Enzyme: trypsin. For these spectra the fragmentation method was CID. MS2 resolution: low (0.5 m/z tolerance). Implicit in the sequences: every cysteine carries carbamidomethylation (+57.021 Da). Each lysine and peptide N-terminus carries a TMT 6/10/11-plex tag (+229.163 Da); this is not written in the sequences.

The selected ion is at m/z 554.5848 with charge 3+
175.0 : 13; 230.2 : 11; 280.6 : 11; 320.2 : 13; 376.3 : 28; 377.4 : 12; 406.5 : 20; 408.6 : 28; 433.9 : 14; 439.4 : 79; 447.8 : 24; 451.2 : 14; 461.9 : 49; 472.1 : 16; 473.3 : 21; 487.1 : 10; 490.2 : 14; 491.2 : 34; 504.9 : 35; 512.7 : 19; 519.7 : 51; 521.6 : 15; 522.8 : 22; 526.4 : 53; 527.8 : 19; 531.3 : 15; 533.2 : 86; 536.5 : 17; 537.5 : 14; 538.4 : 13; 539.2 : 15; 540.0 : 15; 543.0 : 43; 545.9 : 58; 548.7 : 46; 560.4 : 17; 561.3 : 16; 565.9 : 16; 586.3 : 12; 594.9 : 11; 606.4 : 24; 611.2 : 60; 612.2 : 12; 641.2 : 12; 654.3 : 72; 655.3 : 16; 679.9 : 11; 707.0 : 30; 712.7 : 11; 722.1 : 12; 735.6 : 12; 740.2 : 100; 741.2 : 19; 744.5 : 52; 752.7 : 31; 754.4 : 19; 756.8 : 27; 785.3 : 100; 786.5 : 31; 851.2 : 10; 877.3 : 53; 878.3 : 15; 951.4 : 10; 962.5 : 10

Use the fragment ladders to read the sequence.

The precursor m/z of 554.5848 at charge 3+ translates to a neutral mass of 1660.733 Da.

y series (read from the C-terminus; start 19.018, water plus a proton):
y1 175.0: +156.0 = R
y3 451.2: +276.2 = possibly E + F, or E + M(+15.99), or L/I + Y
y4 611.2: +160.0 = C(+57.02)
y5 740.2: +129.0 = E
y6 877.3: +137.1 = H
Gap between the last y ion and the whole peptide (MH+): 784.4 = unidentified residues

Stepping through the b ions from the N-terminus, beginning from a proton (1.007):
b2 491.2: +490.2 = possibly C(+57.02) + T, or F + N, or M(+15.99) + N, after taking off the terminal +229.16
b3 654.3: +163.1 = Y
b4 785.3: +131.0 = M

The steps fix {490.2}YMHEC{276.2}R, where a mass stands for residues that they leave open.

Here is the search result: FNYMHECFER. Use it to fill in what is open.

- [+229.1629]-FN: calculated 490.274, observed 490.2
- FE: calculated 276.111, observed 276.2
The peptide's calculated mass is 1660.733 Da.

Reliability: confident, 99%
Ion assignments: 175.0 is y1, 451.2 is y3, 611.2 is y4, 740.2 is y5, 877.3 is y6, 439.4 is y6 2+, 504.9 is y7 2+, 586.3 is y8 2+, 491.2 is b2, 654.3 is b3, 785.3 is b4, 461.9 is b5 2+, 526.4 is b6 2+, 606.4 is b7 2+, 679.9 is b8 2+, 744.5 is b9 2+, 548.7 is precursor-H2O 3+, 612.2 is y4 isotope, 655.3 is b3 isotope, 741.2 is y5 isotope, 878.3 is y6 isotope